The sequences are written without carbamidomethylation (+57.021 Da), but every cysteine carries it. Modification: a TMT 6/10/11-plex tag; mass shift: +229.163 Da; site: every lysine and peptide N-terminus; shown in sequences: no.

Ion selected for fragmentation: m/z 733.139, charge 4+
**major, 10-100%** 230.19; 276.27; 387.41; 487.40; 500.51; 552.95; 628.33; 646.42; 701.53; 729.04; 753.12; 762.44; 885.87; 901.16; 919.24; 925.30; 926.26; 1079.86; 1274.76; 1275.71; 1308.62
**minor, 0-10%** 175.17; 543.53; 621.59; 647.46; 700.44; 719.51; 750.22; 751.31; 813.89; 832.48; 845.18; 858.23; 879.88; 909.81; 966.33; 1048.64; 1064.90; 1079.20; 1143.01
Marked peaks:
  175.17 y1
  276.27 y2
  387.41 b3++
  500.51 b5++
  621.59 b7++
  628.33 b11+++ or y6-H2O
  646.42 y6
  647.46 y6 isotope
  700.44 b13+++
  729.04 precursor-H2O++++
  762.44 b15+++
  813.89 b17+++
  832.48 y8
  845.18 y14++
  858.23 y20+++
  885.87 b19+++
  909.81 y15++
  919.24 b20+++
  966.33 y16++
  1048.64 y10
  1079.20 y18++
  1143.01 b15++
  1274.76 y12
  1275.71 y12 isotope
Candidates, best first: {"EGKPEIEGKPESEGEPGSETR": "99%"}
Mods: only the fixed ones
Formula: C116[13C]12H208N29[15N]3O45
Monoisotopic mass: 2928.5285 Da
Share of listed intensity explained: 52%
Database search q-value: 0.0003
Protein match: Transcription elongation factor A protein-like 4 (TCEAL4, Q96EI5)
Protein positions: 91-111
Precursor neutral mass: 2928.527 Da
Order not fixed by the main ion series: G2-K3, P4-E5, G8-K9, P10-E11, S12-E13, G14-E15, P16-G17, S18-E19

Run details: Species sampled: Homo sapiens. Proteolytic enzyme: trypsin. These are HCD spectra acquired on Orbitrap Fusion. Fragments were measured at unit resolution, so match them within 0.5 m/z.